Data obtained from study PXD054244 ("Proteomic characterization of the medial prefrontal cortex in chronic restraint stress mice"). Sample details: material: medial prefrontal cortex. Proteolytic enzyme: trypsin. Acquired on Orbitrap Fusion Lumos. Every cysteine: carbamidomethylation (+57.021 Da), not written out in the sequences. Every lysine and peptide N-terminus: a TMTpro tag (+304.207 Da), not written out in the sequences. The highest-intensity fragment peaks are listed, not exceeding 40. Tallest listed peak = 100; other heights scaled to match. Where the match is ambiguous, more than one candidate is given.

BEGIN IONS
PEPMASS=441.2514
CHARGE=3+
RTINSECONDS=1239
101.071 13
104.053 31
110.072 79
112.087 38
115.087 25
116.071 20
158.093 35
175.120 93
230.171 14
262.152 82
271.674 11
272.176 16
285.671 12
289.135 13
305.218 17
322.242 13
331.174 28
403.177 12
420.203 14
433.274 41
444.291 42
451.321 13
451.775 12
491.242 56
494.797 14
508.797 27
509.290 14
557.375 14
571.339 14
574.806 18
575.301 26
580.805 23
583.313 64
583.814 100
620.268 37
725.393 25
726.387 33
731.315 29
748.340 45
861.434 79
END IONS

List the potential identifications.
{"RLQEANMR": 0.99}

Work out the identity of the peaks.
101.071 (Imm-Q) | 104.053 (Imm-M) | 112.087 (Imm-R-17) | 158.093 (y1-17) | 175.120 (y1) | 289.135 (y2-17) | 305.218 (tag ion) | 403.177 (y3-17) | 420.203 (y3) | 451.775 (b5^2+) | 491.242 (y4) | 508.797 (b6^2+) | 557.375 (b2-17) | 731.315 (y6-17) | 748.340 (y6) | 861.434 (y7)